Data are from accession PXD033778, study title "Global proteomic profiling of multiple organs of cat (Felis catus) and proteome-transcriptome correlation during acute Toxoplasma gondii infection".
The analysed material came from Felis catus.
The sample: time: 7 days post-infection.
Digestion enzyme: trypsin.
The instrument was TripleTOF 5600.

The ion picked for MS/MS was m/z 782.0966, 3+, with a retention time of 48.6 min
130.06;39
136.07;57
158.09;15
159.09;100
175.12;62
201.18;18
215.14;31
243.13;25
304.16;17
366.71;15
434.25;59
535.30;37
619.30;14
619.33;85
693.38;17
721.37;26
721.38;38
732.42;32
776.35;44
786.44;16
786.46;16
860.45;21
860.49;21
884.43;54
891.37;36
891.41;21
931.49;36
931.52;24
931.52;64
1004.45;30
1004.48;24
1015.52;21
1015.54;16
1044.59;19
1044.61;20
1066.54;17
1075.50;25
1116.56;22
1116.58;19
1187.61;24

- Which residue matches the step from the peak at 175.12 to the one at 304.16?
  The spacing comes out at 129.04. That corresponds to glutamate (E), residue mass 129.04.

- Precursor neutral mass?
  The m/z less the proton mass (1.00728), all multiplied by 3, is 2343.268 Da.

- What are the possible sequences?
  (+304.21)-EANLQALIATGGDINAAIER (0.99)

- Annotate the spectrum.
  158.09 is y1-NH3, 175.12 is y1, 304.16 is y2, 434.25 is b1, 619.33 is b3, 732.42 is b4, 786.44 is y7, 860.49 is b5, 884.43 is y8-NH3, 931.52 is b6, 1015.52 is y10, 1044.61 is b7, 1116.56 is y11, 1187.61 is y12

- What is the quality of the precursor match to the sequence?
  Expected m/z 782.0973; deviation -0.9 ppm.

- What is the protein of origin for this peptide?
  Ubiquilin 1 (UBQLN1, A0ABI7WJ52), residues 573 to 592.